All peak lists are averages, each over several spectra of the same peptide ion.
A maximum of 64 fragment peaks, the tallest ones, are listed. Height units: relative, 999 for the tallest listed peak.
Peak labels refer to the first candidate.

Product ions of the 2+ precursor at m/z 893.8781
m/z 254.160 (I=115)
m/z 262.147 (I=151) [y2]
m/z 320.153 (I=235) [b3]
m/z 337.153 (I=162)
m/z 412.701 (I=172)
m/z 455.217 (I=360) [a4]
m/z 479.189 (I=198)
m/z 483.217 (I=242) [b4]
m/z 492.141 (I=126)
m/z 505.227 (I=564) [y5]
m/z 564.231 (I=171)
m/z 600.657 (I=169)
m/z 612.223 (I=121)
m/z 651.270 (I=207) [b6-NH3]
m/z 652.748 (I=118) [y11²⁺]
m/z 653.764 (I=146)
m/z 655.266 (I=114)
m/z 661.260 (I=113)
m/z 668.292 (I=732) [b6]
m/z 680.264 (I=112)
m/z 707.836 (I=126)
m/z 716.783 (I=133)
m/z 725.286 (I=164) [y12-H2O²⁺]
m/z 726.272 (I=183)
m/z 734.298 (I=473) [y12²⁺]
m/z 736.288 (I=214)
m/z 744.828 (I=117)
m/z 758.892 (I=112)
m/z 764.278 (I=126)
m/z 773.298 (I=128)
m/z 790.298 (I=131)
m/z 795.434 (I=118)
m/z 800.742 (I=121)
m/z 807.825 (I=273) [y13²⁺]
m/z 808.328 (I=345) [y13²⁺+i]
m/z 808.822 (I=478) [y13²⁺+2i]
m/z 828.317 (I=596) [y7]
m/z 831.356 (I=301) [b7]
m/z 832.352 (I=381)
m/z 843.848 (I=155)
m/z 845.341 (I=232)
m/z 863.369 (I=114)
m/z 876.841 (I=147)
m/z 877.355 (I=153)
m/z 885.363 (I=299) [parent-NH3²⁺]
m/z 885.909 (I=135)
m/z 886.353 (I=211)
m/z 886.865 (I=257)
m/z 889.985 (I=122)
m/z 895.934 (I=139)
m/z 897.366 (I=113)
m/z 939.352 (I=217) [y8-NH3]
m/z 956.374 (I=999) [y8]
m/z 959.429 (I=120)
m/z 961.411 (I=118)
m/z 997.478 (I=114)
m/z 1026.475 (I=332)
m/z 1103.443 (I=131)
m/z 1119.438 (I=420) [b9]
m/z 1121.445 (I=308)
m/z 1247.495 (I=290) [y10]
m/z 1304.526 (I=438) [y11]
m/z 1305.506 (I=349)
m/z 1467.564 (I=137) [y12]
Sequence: TAFYGQYQC(+57.02)YGEGSR
Match confidence: near certain, 99%
Mods: carbamidomethylation on C9 | Molecular formula: C78H107N21O26S | Calculated mass: 1785.7417 Da | Intensity explained: 54% | Order not fixed by the main ion series: T1-A2, G11-G13, S14-R15

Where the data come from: Source organism: Zea mays. Fragmentation type: CID.